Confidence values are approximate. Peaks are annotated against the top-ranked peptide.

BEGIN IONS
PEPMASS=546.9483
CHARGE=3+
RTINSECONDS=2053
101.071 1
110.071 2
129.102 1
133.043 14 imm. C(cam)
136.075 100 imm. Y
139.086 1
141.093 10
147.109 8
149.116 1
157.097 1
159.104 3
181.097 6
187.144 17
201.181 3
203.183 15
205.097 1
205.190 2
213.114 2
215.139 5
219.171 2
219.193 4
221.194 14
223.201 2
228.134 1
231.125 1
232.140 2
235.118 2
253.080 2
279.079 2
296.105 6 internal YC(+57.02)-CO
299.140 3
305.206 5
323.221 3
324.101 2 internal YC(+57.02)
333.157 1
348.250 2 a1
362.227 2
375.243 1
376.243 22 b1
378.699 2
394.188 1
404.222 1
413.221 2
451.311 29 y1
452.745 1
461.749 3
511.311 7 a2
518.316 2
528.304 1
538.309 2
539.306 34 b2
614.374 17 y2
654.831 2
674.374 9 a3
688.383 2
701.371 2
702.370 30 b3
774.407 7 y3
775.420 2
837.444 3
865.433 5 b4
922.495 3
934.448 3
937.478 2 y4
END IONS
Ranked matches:
1) (+304.21)-AYYYC(+57.02)YK(+304.21), near certain
Molecular formula: C64[13C]14H111N15[15N]2O19S; Calculated mass: 1637.8373 Da; Precursor mass error: -8.7 ppm; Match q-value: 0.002; Protein: Chitin-binding type-2 domain-containing protein (C7M84_001324, A0A3R7MLF6); Taxon: Penaeus vannamei; Cleavage: one end was not made by the enzyme; Order not shown by the fragments: none

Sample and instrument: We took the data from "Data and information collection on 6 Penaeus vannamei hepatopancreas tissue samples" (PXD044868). The analysed material came from Penaeus vannamei. Cleavage enzyme: trypsin. Spectra from Q Exactive HF.